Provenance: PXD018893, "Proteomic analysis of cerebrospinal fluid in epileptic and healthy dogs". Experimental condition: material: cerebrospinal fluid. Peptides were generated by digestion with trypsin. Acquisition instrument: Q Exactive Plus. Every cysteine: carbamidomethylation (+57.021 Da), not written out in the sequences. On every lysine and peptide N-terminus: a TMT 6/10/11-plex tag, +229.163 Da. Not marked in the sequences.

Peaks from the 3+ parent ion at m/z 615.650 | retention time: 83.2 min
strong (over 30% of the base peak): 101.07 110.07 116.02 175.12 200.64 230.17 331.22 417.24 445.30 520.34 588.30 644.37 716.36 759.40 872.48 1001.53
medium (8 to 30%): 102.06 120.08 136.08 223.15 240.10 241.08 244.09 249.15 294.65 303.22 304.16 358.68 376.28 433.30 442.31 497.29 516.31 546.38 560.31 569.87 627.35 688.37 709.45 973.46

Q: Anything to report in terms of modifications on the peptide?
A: None.

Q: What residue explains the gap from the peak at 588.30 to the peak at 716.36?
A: The residue mass of glutamine (Q) is 128.06, which matches the gap of 128.06.

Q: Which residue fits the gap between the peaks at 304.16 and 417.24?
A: Observed 113.08, residue mass 113.08, matched to leucine or isoleucine (L/I).

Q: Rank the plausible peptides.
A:
- TPCQQELDQVLER [near certain]

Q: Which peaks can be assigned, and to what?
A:
101.07	Imm-Q
102.06	Imm-E
175.12	y1
230.17	cleaved tag
244.09	internal DQ
303.22	a1
304.16	y2
331.22	b1
417.24	y3
516.31	y4
560.31	a3
588.30	b3
627.35	y5-NH3
644.37	y5
688.37	a4
716.36	b4
759.40	y6
872.48	y7
973.46	b6
1001.53	y8

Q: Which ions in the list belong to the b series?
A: b1, b3, b4 and b6.

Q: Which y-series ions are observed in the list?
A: y1, y2, y3, y4, y5, y6, y7 and y8.

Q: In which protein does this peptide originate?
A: Insulin-like growth factor-binding protein 2 (LOC119864970, A0A8C0P3Z4), residues 237 to 249; number of other genes with the same peptide: 1.